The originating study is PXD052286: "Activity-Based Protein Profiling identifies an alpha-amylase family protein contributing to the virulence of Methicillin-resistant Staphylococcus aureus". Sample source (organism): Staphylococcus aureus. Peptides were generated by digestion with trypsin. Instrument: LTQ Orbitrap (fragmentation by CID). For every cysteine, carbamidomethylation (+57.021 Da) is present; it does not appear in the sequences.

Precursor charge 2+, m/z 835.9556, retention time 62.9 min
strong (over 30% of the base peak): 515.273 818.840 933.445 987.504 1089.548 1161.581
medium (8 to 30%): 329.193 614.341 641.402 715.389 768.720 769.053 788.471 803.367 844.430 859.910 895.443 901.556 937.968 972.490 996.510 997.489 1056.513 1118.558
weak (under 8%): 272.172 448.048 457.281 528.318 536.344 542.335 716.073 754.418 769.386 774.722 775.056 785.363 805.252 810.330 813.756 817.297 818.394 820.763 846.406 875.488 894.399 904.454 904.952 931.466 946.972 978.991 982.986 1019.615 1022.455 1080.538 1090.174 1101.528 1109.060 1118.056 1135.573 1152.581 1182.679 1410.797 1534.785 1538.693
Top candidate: YPDIYQEILYLLK [good, 90%]
Modified residues: none
Formula: C82H123N15O22
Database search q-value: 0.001
Protein: ATP-dependent helicase (dnaQ, A0A068DYF6)
Location: 70-82
Marked peaks: {"y4": 536.344, "y8": 1019.615, "y9": 1182.679, "y11": 1410.797, "y12^2": 754.418, "b9": 1135.573, "b9-NH3": 1118.558}